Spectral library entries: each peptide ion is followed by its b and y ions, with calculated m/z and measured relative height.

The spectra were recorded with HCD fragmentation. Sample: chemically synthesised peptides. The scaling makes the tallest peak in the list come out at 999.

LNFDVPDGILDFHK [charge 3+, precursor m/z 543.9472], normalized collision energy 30
147.113|36 "y1"
228.134|217 "b2"
330.179|34 "y5 2+"
415.232|28 "y7 2+"
431.240|108 "y3"
521.272|999 "y9 2+"
546.267|84 "y4"
570.806|151 "y10 2+"
628.320|71 "y11 2+"
659.351|179 "y5"
701.854|157 "y12 2+"
829.457|112 "y7"
944.484|77 "y8"
1041.536|567 "y9"

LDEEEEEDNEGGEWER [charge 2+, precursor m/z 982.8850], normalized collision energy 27
175.119|205 "y1"
229.118|410 "b2"
304.162|256 "y2"
358.161|367 "b3"
487.203|342 "b4"
490.241|445 "y3"
616.246|244 "b5"
619.283|140 "y4"
676.305|330 "y5"
733.326|983 "y6"
745.289|179 "b6"
804.308|32 "y13 2+"
862.369|415 "y7"
868.830|45 "y14 2+"
874.331|58 "b7"
976.412|552 "y8"
989.358|141 "b8"
1091.439|979 "y9"
1103.401|55 "b9"
1220.481|999 "y10"
1232.444|140 "b10"
1349.524|906 "y11"
1475.529|41 "b13"
1478.567|588 "y12"
1607.609|199 "y13"

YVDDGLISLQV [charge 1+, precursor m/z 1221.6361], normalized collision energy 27
246.145|144 "y2"
263.139|47 "b2"
359.229|68 "y3"
378.166|106 "b3"
446.261|66 "y4"
493.193|141 "b4"
550.214|134 "b5"
559.345|175 "y5"
663.298|999 "b6"
672.429|35 "y6"
776.383|671 "b7"
863.415|439 "b8"
959.504|45 "y9"
976.499|266 "b9"
1104.557|261 "b10"

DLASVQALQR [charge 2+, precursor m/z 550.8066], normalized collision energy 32
175.119|418 "y1"
229.118|999 "b2"
300.155|299 "b3"
303.178|110 "y2"
387.187|110 "b4"
416.262|185 "y3"
487.299|236 "y4"
615.357|745 "y5"
714.426|389 "y6"
801.458|843 "y7"
872.495|794 "y8"

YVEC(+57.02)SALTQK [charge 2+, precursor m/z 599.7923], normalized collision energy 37
147.113|209 "y1"
263.139|622 "b2"
275.171|270 "y2"
376.219|999 "y3"
392.182|76 "b3"
404.205|81 "y7 2+"
489.303|384 "y4"
552.212|8 "b4"
560.340|247 "y5"
647.372|433 "y6"
710.281|10 "b6"
807.403|362 "y7"
936.445|599 "y8"
1035.514|113 "y9"

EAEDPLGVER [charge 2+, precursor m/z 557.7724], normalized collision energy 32
175.119|402 "y1"
201.087|158 "b2"
304.162|118 "y2"
335.698|266 "y6 2+"
460.251|460 "y4"
670.388|999 "y6"
785.415|253 "y7"
914.458|172 "y8"

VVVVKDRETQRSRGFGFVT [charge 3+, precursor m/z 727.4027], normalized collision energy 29
120.066|310 "y1"
199.144|865 "b2"
298.213|334 "b3"
628.331|804 "y11 2+"
640.403|379 "b6"
770.903|999 "y13 2+"
892.464|114 "y15 2+"
925.547|165 "b8"
941.998|107 "y16 2+"
981.537|199 "b17 2+"
991.532|302 "y17 2+"

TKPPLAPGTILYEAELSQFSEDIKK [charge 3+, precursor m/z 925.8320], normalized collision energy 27
147.113|171 "y1"
230.150|731 "b2"
275.208|276 "y2"
327.203|104 "b3"
388.292|186 "y3"
497.764|35 "y8 2+"
503.319|146 "y4"
541.280|190 "y9 2+"
597.822|176 "y10 2+"
608.377|161 "b6"
632.361|121 "y5"
662.343|83 "y11 2+"
691.390|39 "b13 2+"
697.862|176 "y12 2+"
719.393|257 "y6"
791.430|97 "b15 2+"
866.462|508 "y7"
976.583|98 "b10"
994.520|250 "y8"
1081.552|793 "y9"
1084.560|494 "y19 2+"
1089.667|129 "b11"
1120.078|179 "y20 2+"
1176.620|128 "y21 2+"
1194.636|403 "y10"
1225.147|366 "y22 2+"
1273.673|999 "y23 2+"
1323.679|202 "y11"
1381.773|43 "b13"
1394.716|150 "y12"
1523.759|92 "y13"
1686.822|49 "y14"

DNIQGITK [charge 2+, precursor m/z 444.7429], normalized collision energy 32
147.113|287 "y1"
230.077|999 "b2"
248.160|628 "y2"
273.666|8 "y5 2+"
330.208|29 "y6 2+"
343.161|173 "b3"
361.245|70 "y3"
418.266|813 "y4"
471.220|11 "b4"
528.241|12 "b5"
546.325|516 "y5"
659.409|473 "y6"